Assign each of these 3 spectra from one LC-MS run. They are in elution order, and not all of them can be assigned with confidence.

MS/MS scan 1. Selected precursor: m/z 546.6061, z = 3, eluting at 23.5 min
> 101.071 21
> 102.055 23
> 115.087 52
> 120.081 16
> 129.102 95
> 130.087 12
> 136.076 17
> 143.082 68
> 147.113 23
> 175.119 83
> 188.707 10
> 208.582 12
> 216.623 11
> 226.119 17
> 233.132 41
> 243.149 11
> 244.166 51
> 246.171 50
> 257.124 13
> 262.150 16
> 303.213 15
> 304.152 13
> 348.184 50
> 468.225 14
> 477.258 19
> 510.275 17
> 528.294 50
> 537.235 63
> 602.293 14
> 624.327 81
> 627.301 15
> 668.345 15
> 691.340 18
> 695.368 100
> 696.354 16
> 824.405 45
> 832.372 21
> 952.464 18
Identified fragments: y1 at 175.119, y3 at 477.258, y4 at 624.327, y5 at 695.368, y5²⁺ at 348.184, y6 at 824.405, y7 at 952.464, y10²⁺ at 627.301, y11²⁺ at 691.340, b2 at 143.082, b3 at 257.124, y4-NH3²⁺ at 304.152, y7-NH3²⁺ at 468.225, a2 at 115.087, immonium Q at 101.071, immonium E at 102.055, immonium F at 120.081
Sequence: AANKEATQEAFMK(+43.01)R
Probability: 30%

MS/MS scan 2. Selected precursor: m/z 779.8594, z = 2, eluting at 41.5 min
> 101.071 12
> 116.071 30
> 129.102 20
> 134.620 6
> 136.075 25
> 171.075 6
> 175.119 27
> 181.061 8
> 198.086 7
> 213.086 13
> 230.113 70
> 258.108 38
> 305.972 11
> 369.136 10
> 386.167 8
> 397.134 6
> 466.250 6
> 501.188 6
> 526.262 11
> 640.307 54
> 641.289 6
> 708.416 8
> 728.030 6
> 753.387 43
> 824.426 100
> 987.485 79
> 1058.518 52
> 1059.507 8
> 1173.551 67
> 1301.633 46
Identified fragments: y1 at 175.119, y4 at 526.262, y5 at 640.307, y6 at 753.387, y7 at 824.426, y8 at 987.485, y9 at 1058.518, y10 at 1173.551, b2 at 258.108, b3 at 386.167, b4 at 501.188, b3-NH3 at 369.136, a2 at 230.113, immonium Q at 101.071, immonium Y at 136.075
Sequence: NE(+14.02)QDAYAINSYTR
Probability: 90%
Modified residues: methylation on E2; Share of listed intensity explained: 76%; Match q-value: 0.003

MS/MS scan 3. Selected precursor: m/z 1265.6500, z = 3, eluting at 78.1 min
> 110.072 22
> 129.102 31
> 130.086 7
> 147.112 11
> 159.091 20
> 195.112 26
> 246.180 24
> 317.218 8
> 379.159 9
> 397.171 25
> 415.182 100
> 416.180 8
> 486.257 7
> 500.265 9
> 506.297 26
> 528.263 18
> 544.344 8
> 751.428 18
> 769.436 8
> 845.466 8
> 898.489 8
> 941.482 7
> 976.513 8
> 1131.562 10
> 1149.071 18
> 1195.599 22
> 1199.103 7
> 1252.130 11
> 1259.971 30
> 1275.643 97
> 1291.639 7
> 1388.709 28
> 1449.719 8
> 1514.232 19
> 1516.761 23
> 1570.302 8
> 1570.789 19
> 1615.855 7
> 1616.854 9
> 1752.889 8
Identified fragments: y1 at 147.112, y2 at 246.180, y3 at 317.218, y5 at 544.344, y8 at 845.466, y9 at 976.513, y12 at 1275.643, y13 at 1388.709, y14 at 1516.761, y15 at 1615.855, y16 at 1752.889, y21²⁺ at 1149.071, y23²⁺ at 1291.639, y28²⁺ at 1570.302, b4 at 415.182, b5 at 528.263, b7 at 769.436, b8 at 898.489, y1-H2O at 129.102, y1-NH3 at 130.086, b2-H2O at 195.112, b4-H2O at 397.171, b7-H2O at 751.428, b11-H2O at 1195.599, b20-NH3²⁺ at 1131.562, b22-NH3²⁺ at 1252.130, precursor-NH3³⁺ at 1259.971, internal KLED at 486.257, immonium H at 110.072, immonium W at 159.091, y15 M+1 at 1616.854
Sequence: (+42.01)-LGSDIKLEDSLWVSLTDQHVQLPMAMTAENLAVK
Probability: 90%
Modified residues: acetylation on the N-terminus; Share of listed intensity explained: 85%; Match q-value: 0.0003

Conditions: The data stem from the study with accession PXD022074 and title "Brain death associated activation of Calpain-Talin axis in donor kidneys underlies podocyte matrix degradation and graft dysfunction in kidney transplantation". The sample was taken from Homo sapiens. The study asks whether proteolytic degradation of podocyte cytoskeletal proteins in kidneys donated after brain death relates to post-transplant graft dysfunction. Pooled donor kidney biopsies from suboptimal and good outcome groups were separated by SDS-PAGE, and gel lanes were cut into slices for protein topography and migration analysis (PROTOMAP). Each pool was run in two aliquot lanes. Biopsies homogenised in RIPA with inhibitors; pools of five per outcome separated by SDS-PAGE, lanes cut into horizontal slices, in-gel reduction, alkylation and trypsin digestion; nano-UHPLC-MS/MS on Q Exactive HF, label-free. The sample: run type: fraction series; material: kidney cortex biopsy, pooled; fraction: gel slice 15. Proteolysis was carried out with trypsin. Acquisition was done on Q Exactive HF.